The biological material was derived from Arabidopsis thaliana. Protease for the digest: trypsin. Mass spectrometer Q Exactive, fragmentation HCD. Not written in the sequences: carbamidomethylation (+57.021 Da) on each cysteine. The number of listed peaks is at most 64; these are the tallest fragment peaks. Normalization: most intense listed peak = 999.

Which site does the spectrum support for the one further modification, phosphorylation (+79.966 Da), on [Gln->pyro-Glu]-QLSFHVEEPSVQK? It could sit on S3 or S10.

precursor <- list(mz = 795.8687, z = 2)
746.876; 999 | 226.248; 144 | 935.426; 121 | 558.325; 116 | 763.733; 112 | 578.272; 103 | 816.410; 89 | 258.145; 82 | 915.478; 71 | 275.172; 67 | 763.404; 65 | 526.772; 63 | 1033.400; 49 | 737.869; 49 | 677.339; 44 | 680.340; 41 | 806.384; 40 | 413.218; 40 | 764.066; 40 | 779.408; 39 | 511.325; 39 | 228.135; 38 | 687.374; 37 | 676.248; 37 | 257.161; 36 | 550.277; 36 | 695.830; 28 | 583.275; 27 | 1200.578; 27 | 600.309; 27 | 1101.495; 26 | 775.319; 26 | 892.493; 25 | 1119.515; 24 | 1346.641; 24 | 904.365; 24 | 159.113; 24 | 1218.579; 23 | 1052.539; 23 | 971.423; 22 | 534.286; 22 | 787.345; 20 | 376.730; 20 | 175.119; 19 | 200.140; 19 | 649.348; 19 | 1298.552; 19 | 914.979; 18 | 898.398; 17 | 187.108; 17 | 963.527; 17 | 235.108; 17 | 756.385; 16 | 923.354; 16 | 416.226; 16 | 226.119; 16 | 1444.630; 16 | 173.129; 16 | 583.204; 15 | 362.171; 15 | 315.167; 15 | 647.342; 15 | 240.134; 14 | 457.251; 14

Modification at S3 explains y5 at 558.325, y7 at 816.410 and y8 at 915.478; modification at S10 does not. The modification resides on S3; written in full, [Gln->pyro-Glu]-QLS[Phospho]FHVEEPSVQK.

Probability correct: 99%
Fragment annotation: precursor-H3PO4++ = 746.876, b8-H3PO4 = 935.426, y5 = 558.325, b5-H3PO4 = 578.272, y7 = 816.410, y2-NH3 = 258.145, y8 = 915.478, y2 = 275.172, y9++ = 526.772, b8 = 1033.400, b6-H3PO4 = 677.339, b7-H3PO4 = 806.384, int(VQ) = 228.135, y6 = 687.374, b5 = 676.248, y2-H2O = 257.161, y10++ = 600.309, b6 = 775.319, b10-H3PO4 = 1119.515, b12-H3PO4 = 1346.641, b7 = 904.365, int(SV-CO) = 159.113, b11-H3PO4 = 1218.579, y9 = 1052.539, precursor-NH3++ = 787.345, int(VQ-CO) = 200.140, b11-H2O = 1298.552, int(SV) = 187.108, b12 = 1444.630, int(SVQ) = 315.167